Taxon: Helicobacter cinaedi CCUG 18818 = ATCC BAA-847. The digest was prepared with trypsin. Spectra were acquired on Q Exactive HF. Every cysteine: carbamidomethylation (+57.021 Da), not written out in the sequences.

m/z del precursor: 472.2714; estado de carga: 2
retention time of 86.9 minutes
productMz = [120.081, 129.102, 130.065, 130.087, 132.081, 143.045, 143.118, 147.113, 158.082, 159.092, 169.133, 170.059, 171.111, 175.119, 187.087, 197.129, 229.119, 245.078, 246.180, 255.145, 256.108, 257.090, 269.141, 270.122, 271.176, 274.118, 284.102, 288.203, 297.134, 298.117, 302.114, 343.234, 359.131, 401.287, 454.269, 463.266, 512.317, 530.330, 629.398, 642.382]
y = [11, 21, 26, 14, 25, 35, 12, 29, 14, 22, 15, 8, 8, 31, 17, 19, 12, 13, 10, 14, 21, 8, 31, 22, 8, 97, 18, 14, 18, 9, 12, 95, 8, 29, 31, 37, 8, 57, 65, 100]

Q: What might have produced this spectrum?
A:
  QWVEILR - near certain, 99%

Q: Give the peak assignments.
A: imm(W) 159.092; y1 175.119; y2-NH3 271.176; y2 288.203; b2-H2O 297.134; b2-NH3 298.117; y3 401.287; parent-H2O++ 463.266; y4-H2O 512.317; y4 530.330; y5 629.398

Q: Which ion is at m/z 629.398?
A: The identity of the m/z 629.398 peak is y5: the last 5 residues (VEILR), charge 1+.

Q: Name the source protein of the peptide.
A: Multifunctional fusion protein (rpoB, A0ABN0B7Z4), residues 1167 to 1173.

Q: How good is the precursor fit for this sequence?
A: Error -0.5 ppm vs. calculated m/z 472.2716.